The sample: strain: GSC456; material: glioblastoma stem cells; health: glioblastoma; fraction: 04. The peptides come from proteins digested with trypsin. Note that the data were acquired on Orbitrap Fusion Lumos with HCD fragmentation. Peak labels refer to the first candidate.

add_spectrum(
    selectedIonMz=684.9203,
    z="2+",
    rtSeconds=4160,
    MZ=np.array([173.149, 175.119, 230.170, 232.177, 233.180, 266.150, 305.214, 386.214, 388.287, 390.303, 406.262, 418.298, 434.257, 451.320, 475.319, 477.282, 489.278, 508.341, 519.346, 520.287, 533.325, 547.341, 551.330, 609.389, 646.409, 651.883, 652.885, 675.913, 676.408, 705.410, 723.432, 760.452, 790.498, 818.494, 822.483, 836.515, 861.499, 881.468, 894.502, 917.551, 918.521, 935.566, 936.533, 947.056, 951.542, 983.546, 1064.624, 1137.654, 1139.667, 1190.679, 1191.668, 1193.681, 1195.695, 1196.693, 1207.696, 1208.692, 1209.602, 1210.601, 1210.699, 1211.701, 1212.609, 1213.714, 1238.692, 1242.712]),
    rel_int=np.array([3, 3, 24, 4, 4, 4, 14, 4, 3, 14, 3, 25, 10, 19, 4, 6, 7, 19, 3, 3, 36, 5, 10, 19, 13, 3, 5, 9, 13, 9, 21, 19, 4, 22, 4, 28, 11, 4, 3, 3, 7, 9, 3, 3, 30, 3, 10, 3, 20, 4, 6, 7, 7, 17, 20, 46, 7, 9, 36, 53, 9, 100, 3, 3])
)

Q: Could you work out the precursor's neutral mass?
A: Mass (neutral) 1367.826 Da, computed as (m/z − 1.00728) × 2.

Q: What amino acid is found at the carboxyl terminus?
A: Lysine, i.e. K.

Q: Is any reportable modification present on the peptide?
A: Yes. On the peptide: a TMTpro tag on the N-terminus and a TMTpro tag on K7.

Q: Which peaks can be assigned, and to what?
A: y1 = 451.320, y2 = 508.341, y3 = 609.389, y4 = 723.432, y5 = 836.515, y6 = 951.542, b1 = 418.298, b2 = 533.325, b3 = 646.409, b4 = 760.452, b5 = 861.499, b6 = 918.521, a1 = 390.303, parent-18^2+ = 675.913, parent-17^2+ = 676.408, cleaved tag = 305.214

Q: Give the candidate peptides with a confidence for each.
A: [TMTpro]-IDLNTGK[TMTpro]
P(correct): 99%